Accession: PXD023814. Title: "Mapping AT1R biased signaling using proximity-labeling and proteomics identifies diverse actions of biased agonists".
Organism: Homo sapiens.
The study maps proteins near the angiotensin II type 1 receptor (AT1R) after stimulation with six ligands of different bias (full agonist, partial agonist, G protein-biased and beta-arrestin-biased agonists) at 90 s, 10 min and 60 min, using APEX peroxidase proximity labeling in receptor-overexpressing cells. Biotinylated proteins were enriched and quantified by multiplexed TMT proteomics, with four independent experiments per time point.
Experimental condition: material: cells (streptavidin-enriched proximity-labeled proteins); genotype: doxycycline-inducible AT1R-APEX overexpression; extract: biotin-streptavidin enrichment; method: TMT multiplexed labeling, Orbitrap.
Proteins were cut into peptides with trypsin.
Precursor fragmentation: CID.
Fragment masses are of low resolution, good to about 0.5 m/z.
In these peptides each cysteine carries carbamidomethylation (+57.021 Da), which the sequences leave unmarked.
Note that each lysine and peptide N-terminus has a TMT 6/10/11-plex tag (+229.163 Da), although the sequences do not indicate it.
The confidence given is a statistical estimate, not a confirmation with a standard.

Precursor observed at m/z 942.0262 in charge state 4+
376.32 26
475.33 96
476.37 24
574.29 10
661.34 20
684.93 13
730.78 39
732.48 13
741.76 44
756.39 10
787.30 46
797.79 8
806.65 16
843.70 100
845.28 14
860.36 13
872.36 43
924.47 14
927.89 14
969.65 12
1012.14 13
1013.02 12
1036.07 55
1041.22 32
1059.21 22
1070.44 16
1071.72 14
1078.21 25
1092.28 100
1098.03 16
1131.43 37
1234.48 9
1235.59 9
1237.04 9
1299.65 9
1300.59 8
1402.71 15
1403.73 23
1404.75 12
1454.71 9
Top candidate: TLALQSNITQCLLGQPWPLNEAQVQASVVK
Match confidence: 90%
Modified residues: only the fixed ones | Chemical formula: C162[13C]8H280N42[15N]2O49S | Matched intensity: 38% | Cleavages seen: 11 of 29 | Source protein: Treacle protein (TCOF1, Q13428) | Position in protein: 1288-1317 | Organism: Homo sapiens | Cleavage: one end was not made by the enzyme | Stretches of unproven order: T1-Q5, S6-Q10, C11-G14, Q15-W17, P18-Q23
Interpreted peaks:
* 376.32 = y1
* 475.33 = y2
* 476.37 = y2 isotope
* 574.29 = y3
* 661.34 = y4
* 732.48 = y5
* 756.39 = b5
* 797.79 = y13-H2O++
* 806.65 = y13++
* 843.70 = b6 or b13++
* 860.36 = y6
* 1012.14 = y16++
* 1299.65 = b10
* 1300.59 = b10 isotope
* 1403.73 = b23++